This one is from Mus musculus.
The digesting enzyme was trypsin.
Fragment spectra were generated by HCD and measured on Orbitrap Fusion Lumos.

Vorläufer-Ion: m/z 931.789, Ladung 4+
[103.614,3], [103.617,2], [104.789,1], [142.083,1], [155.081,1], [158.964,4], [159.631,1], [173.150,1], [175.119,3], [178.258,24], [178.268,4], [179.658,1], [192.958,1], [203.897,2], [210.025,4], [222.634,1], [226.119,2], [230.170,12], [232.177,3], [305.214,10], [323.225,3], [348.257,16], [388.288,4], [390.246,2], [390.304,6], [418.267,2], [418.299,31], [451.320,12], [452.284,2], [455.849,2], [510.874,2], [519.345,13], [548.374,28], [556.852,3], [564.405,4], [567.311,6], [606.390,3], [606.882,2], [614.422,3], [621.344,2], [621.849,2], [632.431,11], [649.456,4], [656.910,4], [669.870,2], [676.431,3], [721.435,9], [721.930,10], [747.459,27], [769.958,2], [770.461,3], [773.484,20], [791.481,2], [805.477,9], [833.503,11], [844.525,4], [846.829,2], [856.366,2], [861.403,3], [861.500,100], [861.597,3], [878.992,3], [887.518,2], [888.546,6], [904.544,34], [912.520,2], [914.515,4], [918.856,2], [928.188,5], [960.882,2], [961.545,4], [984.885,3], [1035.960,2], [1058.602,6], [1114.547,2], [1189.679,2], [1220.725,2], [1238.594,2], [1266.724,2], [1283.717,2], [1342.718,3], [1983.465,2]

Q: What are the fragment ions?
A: y2 at 548.374, y5 at 773.484, y1 at 451.320, b7 2+ isotope at 721.930, whole tag at 305.214, b9 2+ at 805.477, b7 2+ at 721.435, b2 at 567.311, y6 at 844.525, b6 2+ at 656.910, b5 2+ at 606.390, y4 at 676.431, y11-NH3 at 1342.718, b8 2+ isotope at 770.461, b4 2+ at 556.852, int(APG) at 226.119, b8 2+ at 769.958, b18 3+ at 960.882, y12-H2O 2+ at 887.518, b1 at 452.284

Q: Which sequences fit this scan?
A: (+304.21)-FDLK(+304.21)VTEPAPPEK(+304.21)AESEVAPGAPK(+304.21)
ID confidence: 99%

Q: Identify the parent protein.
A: Myosin-binding protein C, cardiac-type (Mybpc3, Q3UIK0), residues 98 to 121.

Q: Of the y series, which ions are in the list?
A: y1, y2, y4, y5 and y6.

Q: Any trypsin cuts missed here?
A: 2 skipped, after K4 and K13.

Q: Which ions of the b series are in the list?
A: b1, b2, b4, b5, b6, b7, b8, b9 and b18.